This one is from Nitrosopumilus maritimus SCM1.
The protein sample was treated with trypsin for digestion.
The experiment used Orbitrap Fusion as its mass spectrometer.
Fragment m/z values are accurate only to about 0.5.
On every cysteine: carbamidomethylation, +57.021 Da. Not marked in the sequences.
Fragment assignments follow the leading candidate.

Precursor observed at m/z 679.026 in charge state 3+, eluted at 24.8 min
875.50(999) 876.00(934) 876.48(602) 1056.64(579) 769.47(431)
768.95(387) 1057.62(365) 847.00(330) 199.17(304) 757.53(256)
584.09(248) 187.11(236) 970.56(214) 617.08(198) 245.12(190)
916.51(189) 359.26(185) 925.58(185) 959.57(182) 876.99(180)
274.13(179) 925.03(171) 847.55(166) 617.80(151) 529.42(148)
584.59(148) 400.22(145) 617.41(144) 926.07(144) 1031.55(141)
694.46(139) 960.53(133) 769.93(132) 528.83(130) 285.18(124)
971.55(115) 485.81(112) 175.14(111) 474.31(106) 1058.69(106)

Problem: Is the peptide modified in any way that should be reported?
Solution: No.

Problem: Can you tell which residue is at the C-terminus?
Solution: Arginine [R].

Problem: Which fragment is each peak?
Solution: [(175.14, "y1"), (187.11, "b2"), (359.26, "y3"), (400.22, "b5"), (474.31, "y4"), (528.83, "y10^2+"), (584.09, "y11-18^2+ or y18^3+"), (617.08, "y19^3+"), (757.53, "y7"), (768.95, "y15^2+"), (847.00, "y17^2+"), (875.50, "y18^2+"), (925.03, "y19^2+"), (959.57, "y9"), (960.53, "y9 isotope"), (1056.64, "y10"), (1057.62, "y10 isotope")]

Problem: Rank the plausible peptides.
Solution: ADVGGVGGHTKPSDGLLDAIR (99%)

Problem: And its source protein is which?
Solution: Fructose-1,6-bisphosphate aldolase/phosphatase (fbp, A9A3J9), residues 13 to 33.

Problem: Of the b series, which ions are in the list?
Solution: b2 and b5.

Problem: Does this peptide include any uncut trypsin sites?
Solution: None present.

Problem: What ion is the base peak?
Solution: That's y18^2+ at m/z 875.50, in other words the last 18 residues (GGVGGHTKPSDGLLDAIR), charge 2+.